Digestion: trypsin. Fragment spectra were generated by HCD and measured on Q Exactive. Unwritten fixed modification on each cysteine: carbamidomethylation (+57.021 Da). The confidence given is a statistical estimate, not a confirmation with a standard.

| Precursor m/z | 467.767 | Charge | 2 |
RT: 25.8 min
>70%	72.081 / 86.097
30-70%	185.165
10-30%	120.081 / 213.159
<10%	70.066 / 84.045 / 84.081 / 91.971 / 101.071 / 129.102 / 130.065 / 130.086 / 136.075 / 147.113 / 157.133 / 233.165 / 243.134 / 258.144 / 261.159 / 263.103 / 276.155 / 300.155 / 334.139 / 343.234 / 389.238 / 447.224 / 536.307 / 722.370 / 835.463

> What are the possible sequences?
1. VLADFLEK (99%)

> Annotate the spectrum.
  72.081 imm. V
  84.045 imm. E-H2O
  84.081 imm. K-NH3
  86.097 imm. L/I
  120.081 imm. F
  129.102 y1-H2O
  130.086 y1-NH3
  147.113 y1
  185.165 a2
  213.159 b2
  233.165 int. FL-CO
  243.134 int. LE
  258.144 y2-H2O
  261.159 int. FL
  263.103 int. DF
  276.155 y2
  300.155 int. LAD
  334.139 int. ADF
  389.238 y3
  447.224 int. LADF
  536.307 y4
  722.370 y6

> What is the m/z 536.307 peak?
m/z: 536.307 | Ion: y4 | Description: the last 4 residues (FLEK), charge 1+

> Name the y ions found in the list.
y1, y2, y3, y4 and y6.